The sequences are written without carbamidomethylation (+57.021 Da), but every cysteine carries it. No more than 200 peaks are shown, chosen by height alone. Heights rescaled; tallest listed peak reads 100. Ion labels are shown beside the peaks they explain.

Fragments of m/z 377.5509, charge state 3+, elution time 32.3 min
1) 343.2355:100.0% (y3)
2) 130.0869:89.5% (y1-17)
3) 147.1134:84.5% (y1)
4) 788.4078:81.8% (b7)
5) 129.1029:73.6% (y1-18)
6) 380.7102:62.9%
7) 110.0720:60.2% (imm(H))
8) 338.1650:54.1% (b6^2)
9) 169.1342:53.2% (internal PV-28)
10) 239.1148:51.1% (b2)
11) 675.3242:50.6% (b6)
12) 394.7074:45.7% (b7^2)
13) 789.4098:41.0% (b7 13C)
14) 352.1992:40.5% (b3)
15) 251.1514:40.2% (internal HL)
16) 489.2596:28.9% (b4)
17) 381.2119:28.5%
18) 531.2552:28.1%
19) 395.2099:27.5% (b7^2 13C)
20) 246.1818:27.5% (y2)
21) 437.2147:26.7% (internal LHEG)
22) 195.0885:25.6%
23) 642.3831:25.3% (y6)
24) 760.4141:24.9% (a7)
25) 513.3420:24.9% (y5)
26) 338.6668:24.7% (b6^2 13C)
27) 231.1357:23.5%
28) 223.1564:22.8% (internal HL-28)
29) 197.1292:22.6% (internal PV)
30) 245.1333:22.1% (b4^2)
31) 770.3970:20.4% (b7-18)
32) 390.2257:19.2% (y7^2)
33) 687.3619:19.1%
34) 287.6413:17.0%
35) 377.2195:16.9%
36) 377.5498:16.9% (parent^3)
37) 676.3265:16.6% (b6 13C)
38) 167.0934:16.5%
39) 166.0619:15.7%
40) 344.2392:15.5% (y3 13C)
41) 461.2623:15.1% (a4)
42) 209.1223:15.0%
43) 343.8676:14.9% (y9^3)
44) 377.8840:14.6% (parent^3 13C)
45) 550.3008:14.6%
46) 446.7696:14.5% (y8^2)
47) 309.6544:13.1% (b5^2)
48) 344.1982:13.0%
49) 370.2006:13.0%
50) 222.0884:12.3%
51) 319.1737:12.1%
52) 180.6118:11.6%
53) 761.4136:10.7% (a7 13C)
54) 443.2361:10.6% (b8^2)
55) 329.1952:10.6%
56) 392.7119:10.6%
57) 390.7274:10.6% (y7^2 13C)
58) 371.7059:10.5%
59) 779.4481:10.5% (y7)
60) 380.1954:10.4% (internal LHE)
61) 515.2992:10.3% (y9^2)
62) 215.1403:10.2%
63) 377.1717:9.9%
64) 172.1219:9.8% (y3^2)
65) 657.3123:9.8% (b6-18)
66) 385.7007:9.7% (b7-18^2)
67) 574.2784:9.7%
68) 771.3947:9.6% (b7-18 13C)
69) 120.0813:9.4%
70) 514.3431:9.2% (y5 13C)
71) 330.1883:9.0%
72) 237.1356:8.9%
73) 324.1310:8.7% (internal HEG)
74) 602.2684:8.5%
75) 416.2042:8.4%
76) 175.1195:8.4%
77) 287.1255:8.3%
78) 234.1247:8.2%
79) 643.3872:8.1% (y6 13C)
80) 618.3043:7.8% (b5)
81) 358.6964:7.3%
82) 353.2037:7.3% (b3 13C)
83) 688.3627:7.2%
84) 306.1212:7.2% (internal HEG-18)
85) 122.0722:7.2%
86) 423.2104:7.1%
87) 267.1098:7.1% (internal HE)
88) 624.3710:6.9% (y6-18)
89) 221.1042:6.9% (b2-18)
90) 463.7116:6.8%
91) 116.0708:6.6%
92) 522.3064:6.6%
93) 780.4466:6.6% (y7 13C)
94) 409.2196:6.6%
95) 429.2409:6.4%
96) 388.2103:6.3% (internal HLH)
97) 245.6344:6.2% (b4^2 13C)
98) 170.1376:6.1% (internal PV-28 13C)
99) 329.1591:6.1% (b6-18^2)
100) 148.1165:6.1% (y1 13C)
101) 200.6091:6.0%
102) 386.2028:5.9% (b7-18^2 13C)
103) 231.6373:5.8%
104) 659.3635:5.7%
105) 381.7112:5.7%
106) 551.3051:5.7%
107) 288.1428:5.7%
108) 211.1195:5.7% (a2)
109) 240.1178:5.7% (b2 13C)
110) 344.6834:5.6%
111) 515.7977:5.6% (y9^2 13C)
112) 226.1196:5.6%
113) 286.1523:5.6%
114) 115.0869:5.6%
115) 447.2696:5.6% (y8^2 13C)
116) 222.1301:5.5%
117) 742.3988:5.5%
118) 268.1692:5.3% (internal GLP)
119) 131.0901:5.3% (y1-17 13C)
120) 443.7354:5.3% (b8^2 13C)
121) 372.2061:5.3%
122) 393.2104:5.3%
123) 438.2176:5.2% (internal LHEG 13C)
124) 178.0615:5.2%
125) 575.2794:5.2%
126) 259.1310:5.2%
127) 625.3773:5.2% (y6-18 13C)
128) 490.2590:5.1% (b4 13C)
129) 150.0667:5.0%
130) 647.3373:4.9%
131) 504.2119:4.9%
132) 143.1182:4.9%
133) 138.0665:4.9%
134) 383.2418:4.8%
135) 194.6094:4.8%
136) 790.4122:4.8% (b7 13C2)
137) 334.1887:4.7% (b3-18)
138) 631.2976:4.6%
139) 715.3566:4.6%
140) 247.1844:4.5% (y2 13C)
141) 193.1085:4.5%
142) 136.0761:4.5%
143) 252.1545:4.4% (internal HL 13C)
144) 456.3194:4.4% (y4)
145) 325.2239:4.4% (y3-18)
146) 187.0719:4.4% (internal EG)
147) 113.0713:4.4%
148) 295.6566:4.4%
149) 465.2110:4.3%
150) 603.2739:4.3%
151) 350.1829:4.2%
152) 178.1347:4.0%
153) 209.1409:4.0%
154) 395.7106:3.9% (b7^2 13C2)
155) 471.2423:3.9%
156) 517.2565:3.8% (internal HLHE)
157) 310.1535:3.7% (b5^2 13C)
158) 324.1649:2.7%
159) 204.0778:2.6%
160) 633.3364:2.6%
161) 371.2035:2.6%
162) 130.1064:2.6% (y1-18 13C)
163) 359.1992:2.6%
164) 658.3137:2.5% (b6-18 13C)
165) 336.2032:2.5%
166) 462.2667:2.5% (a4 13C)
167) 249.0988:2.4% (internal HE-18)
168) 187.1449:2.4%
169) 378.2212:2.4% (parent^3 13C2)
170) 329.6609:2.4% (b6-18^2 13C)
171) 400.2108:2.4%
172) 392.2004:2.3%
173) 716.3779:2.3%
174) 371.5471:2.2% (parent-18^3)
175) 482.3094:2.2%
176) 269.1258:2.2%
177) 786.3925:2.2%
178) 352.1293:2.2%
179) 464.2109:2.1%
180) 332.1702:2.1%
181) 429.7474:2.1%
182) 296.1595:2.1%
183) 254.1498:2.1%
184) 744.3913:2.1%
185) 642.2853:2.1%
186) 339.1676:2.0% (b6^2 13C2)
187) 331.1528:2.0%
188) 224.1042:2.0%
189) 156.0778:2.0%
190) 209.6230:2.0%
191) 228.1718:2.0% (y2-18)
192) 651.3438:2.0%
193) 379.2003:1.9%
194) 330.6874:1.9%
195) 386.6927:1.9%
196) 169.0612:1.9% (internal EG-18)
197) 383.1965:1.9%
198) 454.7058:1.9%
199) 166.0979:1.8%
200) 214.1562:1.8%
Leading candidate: THLHEGLPVK - 99%
Formula: C51H83N15O14
Calculated monoisotopic mass: 1129.6244 Da
Precursor error: +5.7 ppm
Bonds covered: 9 of 9
Source protein: Procollagen-lysine,2-oxoglutarate 5-dioxygenase 2 (PLOD2, O00469)
Protein positions: 715-724
Precursor neutral mass: 1129.631 Da
Residues whose order the peaks leave open: none

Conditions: Source organism: Homo sapiens. Fragmentation was carried out by HCD.